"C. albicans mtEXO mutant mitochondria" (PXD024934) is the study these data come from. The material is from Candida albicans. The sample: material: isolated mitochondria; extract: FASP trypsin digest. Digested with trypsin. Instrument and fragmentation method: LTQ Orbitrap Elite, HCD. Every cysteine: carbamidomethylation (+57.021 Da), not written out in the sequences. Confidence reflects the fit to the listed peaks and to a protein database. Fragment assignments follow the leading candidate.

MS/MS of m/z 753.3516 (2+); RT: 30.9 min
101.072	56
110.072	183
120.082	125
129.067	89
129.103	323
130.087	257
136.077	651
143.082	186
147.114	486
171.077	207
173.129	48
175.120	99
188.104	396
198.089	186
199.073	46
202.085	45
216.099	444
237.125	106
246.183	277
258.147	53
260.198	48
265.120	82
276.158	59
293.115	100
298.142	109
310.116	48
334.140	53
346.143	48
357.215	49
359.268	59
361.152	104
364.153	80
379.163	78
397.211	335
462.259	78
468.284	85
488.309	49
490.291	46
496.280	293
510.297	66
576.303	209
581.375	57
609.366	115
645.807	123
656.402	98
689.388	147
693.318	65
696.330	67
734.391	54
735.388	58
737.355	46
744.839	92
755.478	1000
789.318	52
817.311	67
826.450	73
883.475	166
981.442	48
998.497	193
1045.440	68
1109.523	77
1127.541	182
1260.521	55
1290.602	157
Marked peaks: 147.11 is y1+ | 246.18 is y2+ | 462.26 is y4+ | 576.30 is y5+ | 689.39 is y6+ | 826.45 is y7+ | 883.48 is y8+ | 998.50 is y9+ | 1127.54 is y10+ | 1290.60 is y11+ | 645.81 is y11++ | 696.33 is y12++ | 216.10 is b2+ | 379.16 is b3+ | 817.31 is b7+ | 1260.52 is b11+ | 129.10 is y1-H2O+ | 130.09 is y1-NH3+ | 357.22 is y3-H2O+ | 1109.52 is y10-H2O+ | 198.09 is b2-H2O+ | 199.07 is b2-NH3+ | 361.15 is b3-H2O+ | 188.10 is a2+ | 789.32 is a7+ | 744.84 is precursor-NH3++ | 202.09 is int. NS | 237.13 is int. TY-CO | 265.12 is int. TY | 293.12 is int. YE | 310.12 is int. DGH | 110.07 is immonium H | 136.08 is immonium Y
Leading candidate: NTYEDGHINSEVK
Confidence in the match: very strong
Modified residues: none | Chemical formula: C63H96N18O25 | Precursor mass error: +6.1 ppm | Share of listed intensity explained: 60% | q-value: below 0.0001 | Protein: Heat shock protein 78, mitochondrial (HSP78, Q96UX5) | Position in protein: 659-671 | Neutral mass: 1504.689 Da | Residues whose order the peaks leave open: S10-E11